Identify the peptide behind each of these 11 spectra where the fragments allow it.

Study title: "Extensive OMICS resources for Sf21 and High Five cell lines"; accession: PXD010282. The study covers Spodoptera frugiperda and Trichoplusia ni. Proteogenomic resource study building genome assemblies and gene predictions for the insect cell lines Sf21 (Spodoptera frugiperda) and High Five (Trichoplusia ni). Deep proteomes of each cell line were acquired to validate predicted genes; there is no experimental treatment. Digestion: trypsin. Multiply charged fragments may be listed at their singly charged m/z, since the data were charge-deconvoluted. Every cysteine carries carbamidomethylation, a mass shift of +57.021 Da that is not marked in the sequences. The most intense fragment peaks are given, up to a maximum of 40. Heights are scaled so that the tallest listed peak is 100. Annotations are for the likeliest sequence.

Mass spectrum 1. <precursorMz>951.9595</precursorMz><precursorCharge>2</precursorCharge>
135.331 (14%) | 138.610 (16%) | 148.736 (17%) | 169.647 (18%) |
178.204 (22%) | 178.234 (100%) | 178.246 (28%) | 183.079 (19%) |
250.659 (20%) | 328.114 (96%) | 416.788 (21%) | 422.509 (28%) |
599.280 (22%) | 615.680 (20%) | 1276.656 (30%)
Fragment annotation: y11 1276.66; b3 328.11
Likeliest peptide: DPDLWLDVLAEDNPYK
Conf.: toss-up
Could also be: none

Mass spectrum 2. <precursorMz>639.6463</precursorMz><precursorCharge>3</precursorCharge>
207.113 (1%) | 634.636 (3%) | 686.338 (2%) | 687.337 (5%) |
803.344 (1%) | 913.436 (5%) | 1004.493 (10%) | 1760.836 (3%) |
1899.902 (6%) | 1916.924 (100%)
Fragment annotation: y8 1004.49; y15 1760.84; b8 913.44; y6-NH3 803.34; prec 1916.92
Likeliest peptide: RQLEEAADALREECAR
Conf.: toss-up
Could also be: none

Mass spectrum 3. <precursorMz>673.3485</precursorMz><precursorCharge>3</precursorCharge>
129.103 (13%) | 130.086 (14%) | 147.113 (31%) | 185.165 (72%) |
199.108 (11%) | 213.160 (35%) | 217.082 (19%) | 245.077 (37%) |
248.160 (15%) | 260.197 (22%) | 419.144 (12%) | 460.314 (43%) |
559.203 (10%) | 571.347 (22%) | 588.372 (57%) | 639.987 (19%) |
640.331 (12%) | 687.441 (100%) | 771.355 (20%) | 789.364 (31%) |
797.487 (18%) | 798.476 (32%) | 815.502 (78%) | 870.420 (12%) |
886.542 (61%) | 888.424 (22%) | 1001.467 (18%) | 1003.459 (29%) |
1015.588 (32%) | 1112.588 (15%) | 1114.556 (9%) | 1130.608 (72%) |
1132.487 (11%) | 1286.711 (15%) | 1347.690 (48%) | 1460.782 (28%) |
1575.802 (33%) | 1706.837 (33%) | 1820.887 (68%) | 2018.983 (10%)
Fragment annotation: y1 147.11; y2 260.20; y4 460.31; y5 588.37; y6 687.44; y7 815.50; y8 886.54; y9 1015.59; y10 1130.61; b2 213.16; b8 789.36; b9 888.42; b10 1003.46; y1-H2O 129.10; y1-NH3 130.09; y5-NH3 571.35; y7-H2O 797.49; y7-NH3 798.48; y10-H2O 1112.59; b8-H2O 771.36; b9-H2O 870.42; a2 185.17; int. SE 217.08; int. ED 245.08; int. SSED 419.14
Likeliest peptide: LVSSEDTGVDEAQVQSLLK
Conf.: near certain
Could also be: none
Modified residues: none

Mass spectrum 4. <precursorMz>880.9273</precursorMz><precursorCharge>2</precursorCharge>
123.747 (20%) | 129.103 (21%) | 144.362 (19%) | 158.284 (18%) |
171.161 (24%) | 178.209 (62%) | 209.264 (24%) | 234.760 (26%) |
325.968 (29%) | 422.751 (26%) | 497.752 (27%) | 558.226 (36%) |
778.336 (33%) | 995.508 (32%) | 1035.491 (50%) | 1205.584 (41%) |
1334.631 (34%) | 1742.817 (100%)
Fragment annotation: y6 778.34; y8 1035.49; y10 1205.58; y11 1334.63
Likeliest peptide: LANQEAVKEDMDELR
Conf.: very likely
Could also be: none
Modified residues: none

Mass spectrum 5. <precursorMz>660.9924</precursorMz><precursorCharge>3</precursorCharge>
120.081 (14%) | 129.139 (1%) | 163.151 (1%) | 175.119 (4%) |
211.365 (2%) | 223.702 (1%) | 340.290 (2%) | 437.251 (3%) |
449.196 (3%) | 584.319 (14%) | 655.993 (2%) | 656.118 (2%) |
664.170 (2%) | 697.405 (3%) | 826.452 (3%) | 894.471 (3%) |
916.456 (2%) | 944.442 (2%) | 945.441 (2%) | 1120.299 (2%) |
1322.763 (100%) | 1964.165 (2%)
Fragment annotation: y1 175.12; y3 437.25; y4 584.32; y5 697.41; y6 826.45; b8 944.44; y15-H2O++ 916.46; immonium F 120.08; b8 isotope 945.44
Likeliest peptide: MQIAHFDTPNELFYVR
Conf.: very likely
Could also be: none
Modified residues: none
Organism: Trichoplusia ni

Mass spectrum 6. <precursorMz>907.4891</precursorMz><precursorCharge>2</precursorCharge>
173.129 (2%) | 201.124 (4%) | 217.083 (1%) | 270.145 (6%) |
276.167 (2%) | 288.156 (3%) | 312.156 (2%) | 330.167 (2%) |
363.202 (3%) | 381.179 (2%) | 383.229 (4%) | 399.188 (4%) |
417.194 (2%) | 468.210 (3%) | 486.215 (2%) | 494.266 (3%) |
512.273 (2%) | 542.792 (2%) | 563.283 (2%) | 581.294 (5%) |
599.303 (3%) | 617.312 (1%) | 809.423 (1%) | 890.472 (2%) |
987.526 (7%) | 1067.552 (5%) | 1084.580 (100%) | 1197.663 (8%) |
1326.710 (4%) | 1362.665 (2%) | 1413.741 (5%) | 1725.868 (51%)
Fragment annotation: y2 276.17; y7 890.47; y8 987.53; y8++ 494.27; y9 1084.58; y9++ 542.79; y10 1197.66; y11 1326.71; y12 1413.74; b2 201.12; b3 288.16; b6 617.31; y9-NH3 1067.55; b3-H2O 270.15; b4-H2O 383.23; b6-H2O 599.30; a2 173.13; int. SE 217.08; int. ISE-H2O 312.16; int. ISE 330.17
Likeliest peptide: SLSISEIPPPQIFETR
Conf.: near certain
Could also be: none
Modified residues: none
Organism: Trichoplusia ni

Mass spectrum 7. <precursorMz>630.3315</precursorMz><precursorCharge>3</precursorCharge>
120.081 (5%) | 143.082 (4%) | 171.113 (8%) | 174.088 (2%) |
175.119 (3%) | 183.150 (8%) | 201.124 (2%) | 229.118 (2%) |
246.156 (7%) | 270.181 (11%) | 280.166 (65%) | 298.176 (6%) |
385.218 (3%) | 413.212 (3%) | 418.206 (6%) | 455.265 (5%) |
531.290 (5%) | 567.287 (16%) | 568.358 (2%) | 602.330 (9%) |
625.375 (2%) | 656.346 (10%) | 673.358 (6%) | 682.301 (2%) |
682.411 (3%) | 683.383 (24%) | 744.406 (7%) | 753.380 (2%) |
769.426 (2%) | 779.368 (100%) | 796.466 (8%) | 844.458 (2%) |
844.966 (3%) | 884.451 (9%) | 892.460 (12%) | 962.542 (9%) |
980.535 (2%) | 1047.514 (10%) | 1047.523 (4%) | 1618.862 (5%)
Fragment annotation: y1 175.12; y4 567.29; y6 779.37; y7 892.46; y14++ 844.46; b6 656.35; b7 769.43; b8 884.45; a2 174.09; int. LD-CO 201.12; int. LD 229.12; int. PPFI 455.27; immonium F 120.08; y14++ isotope 844.97
Likeliest peptide: NSPPFILDILPDTYQR
Conf.: near certain
Could also be: none
Modified residues: none

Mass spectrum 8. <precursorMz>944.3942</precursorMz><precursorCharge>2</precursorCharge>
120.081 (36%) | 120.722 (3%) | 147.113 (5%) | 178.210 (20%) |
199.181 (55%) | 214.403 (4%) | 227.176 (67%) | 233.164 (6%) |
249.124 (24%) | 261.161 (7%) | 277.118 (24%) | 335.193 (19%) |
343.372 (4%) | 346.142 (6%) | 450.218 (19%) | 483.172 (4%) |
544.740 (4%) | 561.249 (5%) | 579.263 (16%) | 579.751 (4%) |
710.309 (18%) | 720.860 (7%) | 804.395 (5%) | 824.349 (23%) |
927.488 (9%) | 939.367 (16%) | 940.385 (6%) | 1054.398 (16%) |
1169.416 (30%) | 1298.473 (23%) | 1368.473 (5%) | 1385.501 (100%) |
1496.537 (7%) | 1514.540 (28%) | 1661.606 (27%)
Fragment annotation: y1 147.11; y3 335.19; y4 450.22; y5 579.26; y6 710.31; y7 824.35; y8 939.37; y9 1054.40; y10 1169.42; y11 1298.47; y12 1385.50; y13 1514.54; y14 1661.61; b2 227.18; y5-H2O 561.25; y12-NH3 1368.47; y13-H2O 1496.54; a2 199.18; int. LF-CO 233.16; int. FE-CO 249.12; int. LF 261.16; int. FE 277.12; immonium F 120.08
Likeliest peptide: ILFESEDDDNMEDSTK
Conf.: near certain
Could also be: none
Modified residues: none
Organism: Trichoplusia ni

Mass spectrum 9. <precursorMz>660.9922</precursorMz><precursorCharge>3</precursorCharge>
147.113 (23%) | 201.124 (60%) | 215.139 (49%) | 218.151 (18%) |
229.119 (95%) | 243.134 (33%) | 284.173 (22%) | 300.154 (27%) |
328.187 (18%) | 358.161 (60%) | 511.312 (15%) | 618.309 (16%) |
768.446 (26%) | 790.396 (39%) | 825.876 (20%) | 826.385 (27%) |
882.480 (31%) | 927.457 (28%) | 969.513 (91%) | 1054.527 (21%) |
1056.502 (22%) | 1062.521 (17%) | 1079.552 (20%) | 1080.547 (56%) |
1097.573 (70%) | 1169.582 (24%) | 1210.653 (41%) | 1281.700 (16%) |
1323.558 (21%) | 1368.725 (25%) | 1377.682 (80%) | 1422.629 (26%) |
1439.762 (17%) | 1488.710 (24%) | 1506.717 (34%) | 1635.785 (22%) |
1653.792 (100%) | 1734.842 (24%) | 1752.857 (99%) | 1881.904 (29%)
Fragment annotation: y1 147.11; y2 218.15; y6 618.31; y8 790.40; y9 927.46; y10 1056.50; y11 1169.58; y13 1377.68; y14 1506.72; y15 1653.79; y16 1752.86; y17 1881.90; b2 229.12; b3 328.19; b9 1054.53; b15++ 825.88; y14-H2O 1488.71; y15-H2O 1635.79; y16-H2O 1734.84; a2 201.12; int. LE-CO 215.14; int. LE 243.13; int. DLA 300.15
Likeliest peptide: VEVFEHALEHTAGDDLAK
Conf.: near certain
Could also be: none
Modified residues: none

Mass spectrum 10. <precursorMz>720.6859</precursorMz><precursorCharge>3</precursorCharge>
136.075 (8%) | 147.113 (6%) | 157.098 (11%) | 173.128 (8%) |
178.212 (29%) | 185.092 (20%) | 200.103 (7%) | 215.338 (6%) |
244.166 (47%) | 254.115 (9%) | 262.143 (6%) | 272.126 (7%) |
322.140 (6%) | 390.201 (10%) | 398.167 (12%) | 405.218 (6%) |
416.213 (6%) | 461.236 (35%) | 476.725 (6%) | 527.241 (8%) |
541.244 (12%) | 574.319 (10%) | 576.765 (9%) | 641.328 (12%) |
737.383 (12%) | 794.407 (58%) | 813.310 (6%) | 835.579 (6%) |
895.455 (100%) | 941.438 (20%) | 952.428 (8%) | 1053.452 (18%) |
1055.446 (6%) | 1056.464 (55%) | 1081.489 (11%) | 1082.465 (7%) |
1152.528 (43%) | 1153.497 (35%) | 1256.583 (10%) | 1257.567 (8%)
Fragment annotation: y1 147.11; y2 262.14; y3 390.20; y4 461.24; y5 574.32; y6 737.38; y7 794.41; y8 895.46; b4 405.22; b8 952.43; b8++ 476.73; b9 1081.49; b9++ 541.24; b10 1152.53; b10++ 576.77; b17-NH3++ 941.44; int. AQ 200.10; int. TGY 322.14; immonium Y 136.08
Likeliest peptide: VPAHWMTEEAITGYLAQDK
Conf.: near certain
Could also be: none
Modified residues: none

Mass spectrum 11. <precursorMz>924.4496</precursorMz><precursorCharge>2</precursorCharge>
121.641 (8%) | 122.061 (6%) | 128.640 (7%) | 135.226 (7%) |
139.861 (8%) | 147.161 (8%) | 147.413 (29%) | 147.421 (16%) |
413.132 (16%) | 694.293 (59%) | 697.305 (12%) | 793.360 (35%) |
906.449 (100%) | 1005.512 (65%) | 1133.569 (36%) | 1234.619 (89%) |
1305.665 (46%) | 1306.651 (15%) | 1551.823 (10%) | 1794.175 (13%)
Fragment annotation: y7 694.29; y8 793.36; y9 906.45; y10 1005.51; y11 1133.57; y12 1234.62; y13 1305.67; b4-NH3 413.13
Likeliest peptide: QADDLATQVLVSSGCAGR
Conf.: very likely
Could also be: none
Modified residues: only the fixed ones
Organism: Trichoplusia ni